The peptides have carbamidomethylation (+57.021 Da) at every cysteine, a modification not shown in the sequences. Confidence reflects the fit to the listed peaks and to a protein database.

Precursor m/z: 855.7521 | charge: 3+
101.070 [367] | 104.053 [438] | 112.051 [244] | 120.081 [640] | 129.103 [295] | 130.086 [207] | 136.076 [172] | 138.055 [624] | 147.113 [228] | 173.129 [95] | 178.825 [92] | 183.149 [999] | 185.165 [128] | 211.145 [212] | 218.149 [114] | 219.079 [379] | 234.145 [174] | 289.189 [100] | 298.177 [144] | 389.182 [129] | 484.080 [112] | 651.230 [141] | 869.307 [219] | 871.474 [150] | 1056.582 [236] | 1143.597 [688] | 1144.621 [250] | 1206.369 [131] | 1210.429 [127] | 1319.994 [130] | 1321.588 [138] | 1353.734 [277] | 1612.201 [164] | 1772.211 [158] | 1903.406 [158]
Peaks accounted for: 147.113 = y1; 218.149 = y2; 289.189 = y3; 1056.582 = y12; 1143.597 = y13; 1353.734 = y15; 219.079 = b2; 869.307 = b8; 129.103 = y1-H2O; 130.086 = y1-NH3; 298.177 = internal-PIS; 101.070 = immonium Q; 104.053 = immonium M; 136.076 = immonium Y
Match: AM(+15.99)YEDGADVIMPISGGANQGVLAAAK
Match probability: 90%
Lower-ranked matches: none found
Modified residues: oxidation on M2
Formula: C109H177N29O38S2
Calculated mass: 2564.2251 Da
Precursor mass error: +3.7 ppm
Matched intensity: 44%
Bonds covered: 8 of 25
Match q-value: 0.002

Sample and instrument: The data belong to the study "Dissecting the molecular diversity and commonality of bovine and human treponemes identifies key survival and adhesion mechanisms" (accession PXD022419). Recorded for this sample: organism: Treponema pedis; material: cell pellet. Protease: trypsin. Spectra from Q Exactive.